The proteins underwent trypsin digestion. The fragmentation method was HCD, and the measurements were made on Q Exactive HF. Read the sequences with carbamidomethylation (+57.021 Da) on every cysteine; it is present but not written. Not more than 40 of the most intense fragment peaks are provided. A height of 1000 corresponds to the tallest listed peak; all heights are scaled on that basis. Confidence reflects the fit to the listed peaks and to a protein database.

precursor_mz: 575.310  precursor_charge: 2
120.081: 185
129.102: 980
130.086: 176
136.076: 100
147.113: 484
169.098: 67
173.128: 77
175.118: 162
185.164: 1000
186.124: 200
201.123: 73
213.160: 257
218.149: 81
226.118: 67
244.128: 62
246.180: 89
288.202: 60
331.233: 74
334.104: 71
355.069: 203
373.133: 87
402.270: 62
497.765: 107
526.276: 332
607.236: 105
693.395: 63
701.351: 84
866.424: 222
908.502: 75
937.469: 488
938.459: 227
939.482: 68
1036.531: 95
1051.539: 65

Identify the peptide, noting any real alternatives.
1) IVDEQYALAK [confident, 99%]

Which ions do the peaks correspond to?
y1-H2O = 129.102, y1-NH3 = 130.086, imm. Y = 136.076, y1 = 147.113, a2 = 185.164, y2-NH3 = 201.123, b2 = 213.160, y2 = 218.149, y3 = 331.233, DEQ internal = 373.133, y4 = 402.270, y6 = 693.395, y8 = 937.469, y9 = 1036.531

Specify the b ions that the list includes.
b2.

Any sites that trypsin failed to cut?
It has none.

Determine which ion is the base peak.
At m/z 185.164: a2, corresponding to the first 2 residues (IV), charge 1+, minus CO.